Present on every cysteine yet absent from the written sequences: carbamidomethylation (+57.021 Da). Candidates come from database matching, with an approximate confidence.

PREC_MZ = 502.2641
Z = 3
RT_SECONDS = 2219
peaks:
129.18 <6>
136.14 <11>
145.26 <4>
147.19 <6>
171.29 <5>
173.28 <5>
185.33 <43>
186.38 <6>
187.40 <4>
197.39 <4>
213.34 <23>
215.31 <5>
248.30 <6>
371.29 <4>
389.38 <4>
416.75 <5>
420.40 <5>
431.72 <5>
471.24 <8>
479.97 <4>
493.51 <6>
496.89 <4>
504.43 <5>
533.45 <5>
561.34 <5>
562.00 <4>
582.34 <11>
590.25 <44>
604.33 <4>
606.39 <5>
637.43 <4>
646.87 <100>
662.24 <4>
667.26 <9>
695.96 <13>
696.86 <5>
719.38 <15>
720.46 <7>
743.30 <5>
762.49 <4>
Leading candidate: IVIGYQ[Deamidated]SHADTATK (0.55); or IVIGYQSHADTATK selected as M+1 (0.30)
Measured neutral mass: 1503.770 Da
Annotation for the first candidate: {"129.18": "y1-18", "136.14": "Y immonium", "147.19": "y1", "185.33": "a2", "213.34": "b2", "248.30": "y2", "420.40": "y4", "471.24": "y9-18^2", "562.00": "y10^2", "590.25": "y11^2", "606.39": "y6", "646.87": "y12^2", "762.49": "b7"}

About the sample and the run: The study covers Homo sapiens and Mus musculus. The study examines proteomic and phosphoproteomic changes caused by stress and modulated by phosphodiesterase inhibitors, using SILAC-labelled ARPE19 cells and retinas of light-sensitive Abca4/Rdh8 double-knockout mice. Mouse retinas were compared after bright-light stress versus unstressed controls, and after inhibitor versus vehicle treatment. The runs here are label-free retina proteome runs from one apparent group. Recorded for this sample: genotype: Abca4-/-Rdh8-/- double knockout; material: retina. Protease used: trypsin. Acquisition details: instrument Orbitrap Fusion Lumos, fragmentation HCD. Fragment m/z values are accurate only to about 0.5.